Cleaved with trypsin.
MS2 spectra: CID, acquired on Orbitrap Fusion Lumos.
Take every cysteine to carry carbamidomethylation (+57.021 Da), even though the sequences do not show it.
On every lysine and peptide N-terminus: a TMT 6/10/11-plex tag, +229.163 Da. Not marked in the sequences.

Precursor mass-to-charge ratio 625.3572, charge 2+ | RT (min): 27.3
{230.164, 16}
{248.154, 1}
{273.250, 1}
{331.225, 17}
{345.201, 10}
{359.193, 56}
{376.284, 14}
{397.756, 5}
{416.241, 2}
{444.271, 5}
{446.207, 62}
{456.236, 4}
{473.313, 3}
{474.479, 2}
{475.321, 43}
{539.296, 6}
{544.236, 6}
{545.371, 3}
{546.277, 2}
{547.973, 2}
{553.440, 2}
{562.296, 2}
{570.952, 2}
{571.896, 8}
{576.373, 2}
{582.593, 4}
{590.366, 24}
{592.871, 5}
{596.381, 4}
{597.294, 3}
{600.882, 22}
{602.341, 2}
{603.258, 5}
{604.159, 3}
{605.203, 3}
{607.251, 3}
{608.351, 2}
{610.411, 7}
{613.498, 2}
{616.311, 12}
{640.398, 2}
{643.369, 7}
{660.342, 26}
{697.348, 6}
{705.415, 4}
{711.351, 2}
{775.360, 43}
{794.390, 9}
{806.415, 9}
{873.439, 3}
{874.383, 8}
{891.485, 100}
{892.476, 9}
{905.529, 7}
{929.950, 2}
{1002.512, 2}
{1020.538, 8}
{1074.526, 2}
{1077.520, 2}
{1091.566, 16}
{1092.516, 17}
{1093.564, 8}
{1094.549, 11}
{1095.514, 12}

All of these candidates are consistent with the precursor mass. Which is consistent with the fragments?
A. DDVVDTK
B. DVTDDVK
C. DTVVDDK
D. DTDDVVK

Answer: B (DVTDDVK). Matched fragment ions of the b and y series: 3 for A, 9 for B, 4 for C and 4 for D.

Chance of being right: 0.99
Fragment annotation: b1 345.201, y1 376.284, b2 444.271, y3 590.366, b4 660.342, y4 705.415, b5 775.360, y5 806.415, y6 905.529